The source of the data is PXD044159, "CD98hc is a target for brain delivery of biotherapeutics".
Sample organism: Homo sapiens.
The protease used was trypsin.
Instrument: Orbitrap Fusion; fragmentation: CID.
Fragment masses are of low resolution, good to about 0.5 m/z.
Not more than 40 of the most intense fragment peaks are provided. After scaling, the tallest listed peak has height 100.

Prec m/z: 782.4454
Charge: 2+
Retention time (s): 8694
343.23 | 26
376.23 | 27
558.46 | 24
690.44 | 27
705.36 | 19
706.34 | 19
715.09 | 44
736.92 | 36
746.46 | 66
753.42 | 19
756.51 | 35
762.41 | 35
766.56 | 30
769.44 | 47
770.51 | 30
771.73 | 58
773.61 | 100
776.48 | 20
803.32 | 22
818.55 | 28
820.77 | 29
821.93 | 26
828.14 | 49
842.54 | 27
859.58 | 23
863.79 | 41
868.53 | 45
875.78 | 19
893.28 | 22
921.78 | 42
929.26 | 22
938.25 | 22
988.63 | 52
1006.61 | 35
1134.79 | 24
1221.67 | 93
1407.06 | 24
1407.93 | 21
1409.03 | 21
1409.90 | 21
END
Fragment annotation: b1 = 343.23, b3 = 558.46, b4 = 705.36, y6 = 746.46, parent-H2O 2+ = 773.61, b5 = 818.55, y7-NH3 = 842.54, y7 = 859.58, b7 = 988.63, y8 = 1006.61, y9 = 1134.79, y10 = 1221.67
Suggested sequence: [TMT6plex]-ISQFLGIC[Carbamidomethyl]IQR
Match confidence: very high, 99%
Mods: a TMT 6/10/11-plex tag on the N-terminus and carbamidomethylation on C8 | Monoisotopic mass: 1562.8806 Da | Matched intensity: 38% | Taxon: Homo sapiens | Measured neutral mass: 1562.876 Da